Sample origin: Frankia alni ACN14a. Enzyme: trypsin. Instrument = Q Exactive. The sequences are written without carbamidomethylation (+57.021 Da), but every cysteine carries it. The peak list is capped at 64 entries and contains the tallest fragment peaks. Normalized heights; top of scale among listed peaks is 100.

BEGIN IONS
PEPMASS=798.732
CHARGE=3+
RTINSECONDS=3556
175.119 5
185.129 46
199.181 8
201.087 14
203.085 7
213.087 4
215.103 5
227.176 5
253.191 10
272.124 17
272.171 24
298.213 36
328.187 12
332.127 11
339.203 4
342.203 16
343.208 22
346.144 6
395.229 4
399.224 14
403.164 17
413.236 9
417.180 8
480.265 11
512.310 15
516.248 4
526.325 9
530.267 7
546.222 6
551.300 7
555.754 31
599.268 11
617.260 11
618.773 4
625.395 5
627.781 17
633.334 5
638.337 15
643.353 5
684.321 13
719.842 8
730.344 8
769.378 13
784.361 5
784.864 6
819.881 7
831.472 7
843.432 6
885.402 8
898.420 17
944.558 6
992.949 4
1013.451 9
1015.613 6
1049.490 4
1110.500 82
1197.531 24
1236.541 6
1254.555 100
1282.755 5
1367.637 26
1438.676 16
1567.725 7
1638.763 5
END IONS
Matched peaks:
175.119 → y(1)
272.171 → y(2)
343.208 → y(3)
480.265 → y(4)
551.300 → y(5)
638.337 → y(6)
769.378 → y(7)
898.420 → y(8)
1013.451 → y(9)
1110.500 → y(10)
555.754 → y(10)++
1197.531 → y(11)
599.268 → y(11)++
1254.555 → y(12)
627.781 → y(12)++
1367.637 → y(13)
684.321 → y(13)++
1438.676 → y(14)
719.842 → y(14)++
1567.725 → y(15)
784.361 → y(15)++
1638.763 → y(16)
819.881 → y(16)++
885.402 → y(17)++
185.129 → b(2)
298.213 → b(3)
526.325 → b(5)
625.395 → b(6)
1236.541 → y(12)-H2O
618.773 → y(12)-H2O++
199.181 → int. IL-CO
201.087 → int. AE
203.085 → int. MA
213.087 → int. PD
215.103 → int. DV
227.176 → int. IL
272.124 → int. AEA
328.187 → int. LDV
332.127 → int. MAE
342.203 → int. ILD
346.144 → int. DVM
403.164 → int. MAEA
417.180 → int. DVMA
784.864 → y(15)++ isotope
Peptide call: LAILDVMAEAIGSPDEMSAHAPR
P(correct): 99%
Alternative assignments: none close
Protein match: Polyribonucleotide nucleotidyltransferase (pnp, Q0RDT1) | Residues: 555-577 | Stretches of unproven order: L1-A2, L4-D5